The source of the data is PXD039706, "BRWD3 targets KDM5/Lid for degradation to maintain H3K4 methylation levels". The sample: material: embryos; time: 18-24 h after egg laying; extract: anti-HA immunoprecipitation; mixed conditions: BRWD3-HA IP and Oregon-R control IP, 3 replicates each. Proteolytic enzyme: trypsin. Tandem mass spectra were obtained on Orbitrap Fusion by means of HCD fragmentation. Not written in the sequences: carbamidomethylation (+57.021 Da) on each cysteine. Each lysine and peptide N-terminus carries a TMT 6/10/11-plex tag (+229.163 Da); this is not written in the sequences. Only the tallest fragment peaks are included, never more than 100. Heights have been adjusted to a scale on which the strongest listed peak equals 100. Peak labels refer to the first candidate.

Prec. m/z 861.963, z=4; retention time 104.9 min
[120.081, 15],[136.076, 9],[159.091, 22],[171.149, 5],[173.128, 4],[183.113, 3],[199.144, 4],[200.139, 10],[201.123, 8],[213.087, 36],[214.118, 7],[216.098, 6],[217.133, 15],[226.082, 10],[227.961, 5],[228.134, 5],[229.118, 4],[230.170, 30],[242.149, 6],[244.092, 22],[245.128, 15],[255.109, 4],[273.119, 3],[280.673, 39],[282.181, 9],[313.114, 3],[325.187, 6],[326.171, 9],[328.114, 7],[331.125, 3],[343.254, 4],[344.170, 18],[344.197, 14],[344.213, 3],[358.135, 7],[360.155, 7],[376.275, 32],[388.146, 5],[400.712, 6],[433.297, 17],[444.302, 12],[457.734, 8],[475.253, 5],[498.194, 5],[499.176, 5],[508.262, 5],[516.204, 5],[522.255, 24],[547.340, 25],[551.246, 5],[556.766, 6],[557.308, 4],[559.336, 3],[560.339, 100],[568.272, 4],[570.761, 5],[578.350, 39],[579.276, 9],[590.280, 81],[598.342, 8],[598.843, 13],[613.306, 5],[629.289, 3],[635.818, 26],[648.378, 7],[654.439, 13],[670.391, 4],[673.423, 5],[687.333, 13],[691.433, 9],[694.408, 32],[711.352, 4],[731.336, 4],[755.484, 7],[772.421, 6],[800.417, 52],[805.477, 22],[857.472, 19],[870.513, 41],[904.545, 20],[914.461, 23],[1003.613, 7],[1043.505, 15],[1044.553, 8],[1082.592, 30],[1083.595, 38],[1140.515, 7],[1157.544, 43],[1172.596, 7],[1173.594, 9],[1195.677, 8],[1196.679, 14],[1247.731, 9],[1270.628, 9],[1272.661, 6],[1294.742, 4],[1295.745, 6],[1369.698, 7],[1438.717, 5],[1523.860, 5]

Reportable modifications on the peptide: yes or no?
Yes, as follows: oxidation on W25.

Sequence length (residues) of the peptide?
The peptide is 26 residues long.

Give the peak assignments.
376.28 = y1+ | 578.35 = y2+ | 691.43 = y3+ | 805.48 = y4+ | 904.55 = y5+ | 1003.61 = y6+ | 1247.73 = y8+ | 344.21 = b1+ | 475.25 = b2+ | 590.28 = b3+ | 687.33 = b4+ | 800.42 = b5+ | 914.46 = b6+ | 1043.51 = b7+ | 1157.54 = b8+ | 1270.63 = b9+ | 1369.70 = b10+ | 560.34 = y2-H2O+ | 673.42 = y3-H2O+ | 1140.52 = b8-NH3+ | 1438.72 = b11-H2O+ | 772.42 = a5+ | 255.11 = int QGS-H2O | 273.12 = int QGS | 313.11 = int SQD-H2O | 325.19 = int PLN | 326.17 = int DPL | 331.13 = int SQD | 344.20 = int PFV | 358.14 = int NEN | 360.16 = int DPF | 388.15 = int GSQD | 557.31 = int PFVVN | 568.27 = int PLNEN | 670.39 = int PFVVNI | 120.08 = Imm-F | 159.09 = Imm-W | 230.17 = cleaved tag

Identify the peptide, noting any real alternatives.
NMDPLNENIVSLLQGSQDPFVVNIW[+15.9949]K, 90%